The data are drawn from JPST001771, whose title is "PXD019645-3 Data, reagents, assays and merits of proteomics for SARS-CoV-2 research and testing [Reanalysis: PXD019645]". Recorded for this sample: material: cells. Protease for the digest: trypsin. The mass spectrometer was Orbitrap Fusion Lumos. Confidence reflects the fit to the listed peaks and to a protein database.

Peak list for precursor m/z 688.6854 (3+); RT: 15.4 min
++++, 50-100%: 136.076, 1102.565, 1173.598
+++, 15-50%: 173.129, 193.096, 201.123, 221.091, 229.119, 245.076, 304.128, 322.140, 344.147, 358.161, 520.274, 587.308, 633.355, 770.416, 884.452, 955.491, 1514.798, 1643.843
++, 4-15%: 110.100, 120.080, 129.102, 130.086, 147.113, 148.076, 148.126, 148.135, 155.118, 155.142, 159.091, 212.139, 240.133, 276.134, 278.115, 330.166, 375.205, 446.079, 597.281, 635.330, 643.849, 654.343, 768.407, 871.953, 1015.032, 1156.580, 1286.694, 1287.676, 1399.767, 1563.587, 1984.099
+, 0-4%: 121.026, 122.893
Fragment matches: 147.113 (y1), 520.274 (y5), 633.355 (y6), 770.416 (y7), 884.452 (y8), 955.491 (y9), 1102.565 (y10), 1173.598 (y11), 587.308 (y11 2+), 1286.694 (y12), 643.849 (y12 2+), 1399.767 (y13), 1514.798 (y14), 1643.843 (y15), 871.953 (y16 2+), 221.091 (b2), 322.140 (b3), 129.102 (y1-H2O), 130.086 (y1-NH3), 201.123 (y2-NH3), 1156.580 (y11-NH3), 635.330 (y12-NH3 2+), 304.128 (b3-H2O), 193.096 (a2), 229.119 (int(VE)), 245.076 (int(ED)), 330.166 (int(TVE)), 344.147 (int(VED)), 358.161 (int(EDL)), 120.080 (imm(F)), 136.076 (imm(Y))
Best match: YGTVEDLLAFANHISNTAK
Match confidence: near certain
Competing matches: none close
Precursor error: +1.0 ppm
Cleavages seen: 14 of 18
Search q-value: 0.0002
Measured neutral mass: 2063.034 Da